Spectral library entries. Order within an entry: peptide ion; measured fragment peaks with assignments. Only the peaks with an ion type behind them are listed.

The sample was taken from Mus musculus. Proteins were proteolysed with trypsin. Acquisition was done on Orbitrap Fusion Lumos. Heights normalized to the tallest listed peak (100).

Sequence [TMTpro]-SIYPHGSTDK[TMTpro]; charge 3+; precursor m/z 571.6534
110.071 23 Imm-H
136.076 41 Imm-Y
305.214 34 cleaved tag
392.246 35 b1
451.320 100 y1
477.335 12 a2
505.330 82 b2
640.398 20 a3
667.393 13 y3
668.393 90 b3
811.447 23 y5
Probability: 0.99

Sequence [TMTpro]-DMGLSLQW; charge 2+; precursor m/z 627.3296
159.092 19 Imm-W
173.128 23 int LS-CO
183.113 7 int LS-H2O
201.123 15 int LS
205.097 17 y1
242.150 11 int LQ
305.214 19 cleaved tag
315.145 46 y2-H2O
316.129 26 y2-NH3
392.246 7 a1
420.241 36 b1
551.282 27 b2
608.303 100 b3
693.392 32 a4
721.387 64 b4
780.423 17 a5
790.408 96 b5-H2O
808.419 87 b5
893.508 9 a6
903.491 13 b6-H2O
921.502 11 b6
Probability: 0.99